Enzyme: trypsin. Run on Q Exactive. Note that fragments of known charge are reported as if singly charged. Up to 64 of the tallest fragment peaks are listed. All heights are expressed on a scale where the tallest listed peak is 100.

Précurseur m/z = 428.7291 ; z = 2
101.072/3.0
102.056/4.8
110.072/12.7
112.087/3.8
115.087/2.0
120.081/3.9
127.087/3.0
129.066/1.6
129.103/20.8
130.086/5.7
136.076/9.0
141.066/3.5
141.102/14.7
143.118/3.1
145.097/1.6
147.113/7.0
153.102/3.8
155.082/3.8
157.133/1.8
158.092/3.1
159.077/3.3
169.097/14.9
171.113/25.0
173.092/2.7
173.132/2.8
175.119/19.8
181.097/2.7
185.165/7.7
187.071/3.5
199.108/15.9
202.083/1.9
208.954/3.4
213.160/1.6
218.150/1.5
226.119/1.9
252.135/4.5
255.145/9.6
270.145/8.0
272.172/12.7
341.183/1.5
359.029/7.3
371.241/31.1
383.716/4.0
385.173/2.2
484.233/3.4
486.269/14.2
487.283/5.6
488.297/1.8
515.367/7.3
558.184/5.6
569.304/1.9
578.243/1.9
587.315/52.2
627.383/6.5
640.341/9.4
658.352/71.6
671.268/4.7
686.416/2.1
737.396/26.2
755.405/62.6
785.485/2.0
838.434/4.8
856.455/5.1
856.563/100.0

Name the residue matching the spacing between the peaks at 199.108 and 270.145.
Between the peaks lies a gap of 71.037, matching alanine (A), for which the residue mass is 71.037.

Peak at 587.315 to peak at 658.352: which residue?
Here the gap is 71.037, a match for alanine (A) with its residue mass of 71.037.

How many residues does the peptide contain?
Peptide length = 8 residues.

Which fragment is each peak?
  175.119 y1 +R
  272.172 y2 +P
  371.241 y3 +V
  486.269 y4 +D
  587.315 y5 +T
  658.352 y6 +A
  755.405 y7 +P
  199.108 b2 +TP
  270.145 b3 +A
  158.092 y1-NH3
  255.145 y2-NH3
  569.304 y5-H2O
  640.341 y6-H2O
  737.396 y7-H2O
  181.097 b2-H2O
  252.135 b3-H2O
  171.113 a2
  856.455 precursor
  141.102 int(PA-CO)
  145.097 int(AT-CO)
  155.082 int(AT-H2O)
  169.097 int(PA)
  173.092 int(AT)
  385.173 int(PATD)
  112.087 imm. R-NH3

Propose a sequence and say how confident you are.
1. TPATDVPR, probability 0.99

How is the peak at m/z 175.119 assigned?
It is y1 at m/z 175.119: the last residue (R), charge 1+.